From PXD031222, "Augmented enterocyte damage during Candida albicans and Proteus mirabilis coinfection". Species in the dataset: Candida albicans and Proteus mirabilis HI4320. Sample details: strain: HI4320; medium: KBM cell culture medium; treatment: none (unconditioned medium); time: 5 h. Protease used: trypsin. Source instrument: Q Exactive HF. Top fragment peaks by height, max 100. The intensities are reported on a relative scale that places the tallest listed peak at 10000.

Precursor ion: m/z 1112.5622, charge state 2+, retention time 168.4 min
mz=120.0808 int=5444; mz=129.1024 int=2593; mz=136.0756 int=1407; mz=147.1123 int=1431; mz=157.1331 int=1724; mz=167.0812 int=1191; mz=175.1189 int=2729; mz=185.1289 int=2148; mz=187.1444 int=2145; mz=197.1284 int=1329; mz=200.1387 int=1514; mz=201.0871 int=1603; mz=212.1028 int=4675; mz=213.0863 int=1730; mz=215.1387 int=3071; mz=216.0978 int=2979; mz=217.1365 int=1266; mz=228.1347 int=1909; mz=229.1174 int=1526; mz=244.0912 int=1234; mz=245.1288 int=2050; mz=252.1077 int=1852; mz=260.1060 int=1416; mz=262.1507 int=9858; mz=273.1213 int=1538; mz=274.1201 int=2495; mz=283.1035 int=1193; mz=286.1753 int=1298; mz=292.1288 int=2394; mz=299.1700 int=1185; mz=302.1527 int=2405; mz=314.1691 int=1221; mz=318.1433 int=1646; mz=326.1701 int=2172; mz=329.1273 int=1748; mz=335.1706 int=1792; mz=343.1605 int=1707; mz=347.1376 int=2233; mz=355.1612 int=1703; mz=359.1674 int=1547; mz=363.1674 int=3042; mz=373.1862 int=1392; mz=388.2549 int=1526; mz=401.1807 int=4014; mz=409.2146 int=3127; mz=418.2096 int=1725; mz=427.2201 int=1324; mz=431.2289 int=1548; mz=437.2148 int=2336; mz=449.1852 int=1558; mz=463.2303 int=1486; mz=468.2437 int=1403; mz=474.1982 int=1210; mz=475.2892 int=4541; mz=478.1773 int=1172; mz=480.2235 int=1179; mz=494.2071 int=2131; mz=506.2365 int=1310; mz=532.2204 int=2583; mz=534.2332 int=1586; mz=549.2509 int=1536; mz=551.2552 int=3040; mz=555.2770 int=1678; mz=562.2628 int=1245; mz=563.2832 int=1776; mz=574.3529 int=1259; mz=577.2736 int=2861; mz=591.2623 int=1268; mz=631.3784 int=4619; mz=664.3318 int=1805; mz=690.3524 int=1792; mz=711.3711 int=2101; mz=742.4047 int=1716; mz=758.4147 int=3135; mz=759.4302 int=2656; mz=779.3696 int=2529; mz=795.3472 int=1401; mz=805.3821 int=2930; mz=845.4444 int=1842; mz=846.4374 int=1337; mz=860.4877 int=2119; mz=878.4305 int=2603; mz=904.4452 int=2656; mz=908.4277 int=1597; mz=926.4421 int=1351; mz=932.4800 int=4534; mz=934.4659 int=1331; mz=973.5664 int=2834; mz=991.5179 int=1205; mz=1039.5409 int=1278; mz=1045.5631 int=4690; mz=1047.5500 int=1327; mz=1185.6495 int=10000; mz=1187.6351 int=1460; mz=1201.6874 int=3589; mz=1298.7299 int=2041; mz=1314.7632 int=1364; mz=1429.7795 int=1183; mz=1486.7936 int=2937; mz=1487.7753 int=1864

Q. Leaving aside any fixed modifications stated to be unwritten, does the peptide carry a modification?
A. No, none to report.

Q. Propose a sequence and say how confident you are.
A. FSGAMMLGMIPDLTQGVSGAIK, probability 99%

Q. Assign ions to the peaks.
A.
immonium F 120.0808
y1-H2O 129.1024
y1 147.1123
int SGA 216.0978
int GAM 260.1060
b3-H2O 274.1201
b3 292.1288
int MLG 302.1527
int IPD 326.1701
a4 335.1706
int SGAM 347.1376
b4 363.1674
y4 388.2549
int PDLT 427.2201
y5 475.2892
b5 494.2071
int PDLTQ 555.2770
y6 574.3529
y7 631.3784
y8-NH3 742.4047
y8 759.4302
b8 795.3472
y9 860.4877
y10 973.5664
y12 1185.6495
y13 1298.7299
y14 1429.7795
y15 1486.7936